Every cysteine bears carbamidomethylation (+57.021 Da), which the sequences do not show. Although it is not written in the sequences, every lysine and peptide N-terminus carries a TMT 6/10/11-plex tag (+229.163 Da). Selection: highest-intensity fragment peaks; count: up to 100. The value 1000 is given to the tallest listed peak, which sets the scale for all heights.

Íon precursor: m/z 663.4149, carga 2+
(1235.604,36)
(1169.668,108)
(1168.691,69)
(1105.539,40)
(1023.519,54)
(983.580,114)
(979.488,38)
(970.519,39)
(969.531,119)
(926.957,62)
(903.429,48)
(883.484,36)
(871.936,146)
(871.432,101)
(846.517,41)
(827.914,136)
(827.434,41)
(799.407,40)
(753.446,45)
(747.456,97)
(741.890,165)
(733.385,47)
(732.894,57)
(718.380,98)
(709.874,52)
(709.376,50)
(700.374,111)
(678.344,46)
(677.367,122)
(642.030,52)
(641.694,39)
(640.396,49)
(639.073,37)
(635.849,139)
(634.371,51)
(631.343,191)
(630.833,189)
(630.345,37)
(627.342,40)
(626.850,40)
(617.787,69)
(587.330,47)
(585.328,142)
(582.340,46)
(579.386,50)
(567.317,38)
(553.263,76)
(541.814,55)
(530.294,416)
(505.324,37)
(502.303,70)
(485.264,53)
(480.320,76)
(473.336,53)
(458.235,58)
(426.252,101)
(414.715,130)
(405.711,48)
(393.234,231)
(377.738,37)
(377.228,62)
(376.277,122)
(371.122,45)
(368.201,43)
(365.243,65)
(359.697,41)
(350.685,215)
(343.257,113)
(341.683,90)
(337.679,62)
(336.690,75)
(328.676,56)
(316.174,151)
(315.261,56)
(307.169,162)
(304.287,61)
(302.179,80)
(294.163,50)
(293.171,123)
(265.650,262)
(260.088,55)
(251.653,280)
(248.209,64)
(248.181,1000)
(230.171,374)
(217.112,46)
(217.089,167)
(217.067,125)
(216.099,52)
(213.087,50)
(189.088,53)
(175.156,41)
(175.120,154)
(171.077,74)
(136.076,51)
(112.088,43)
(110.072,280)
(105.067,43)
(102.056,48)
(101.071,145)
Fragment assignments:
102.06,imm. E
110.07,imm. H
230.17,tag ion
315.26,a1+
343.26,b1+
376.28,y1+
480.32,b2+
505.32,y2+
579.39,b3+
634.37,y3+
747.46,y4+
846.52,y5+
983.58,y6+
Likeliest peptide: LHVIEEK
Reliability: 0.85
Chemical formula: C55[13C]8H106N12[15N]2O16 | Theoretical neutral mass: 1324.8120 Da | Intensity explained: 15% | Backbone bonds with an ion: 6 of 6 | Observed mass: 1324.815 Da

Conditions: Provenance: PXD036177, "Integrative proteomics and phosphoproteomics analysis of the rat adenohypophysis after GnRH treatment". The sample under study is from Rattus norvegicus. Conditions of this sample: material: adenohypophysis; multiplexed conditions: negative control and GnRH (gonadorelin) treated. The proteins underwent trypsin digestion. Setup: Q Exactive HF, HCD.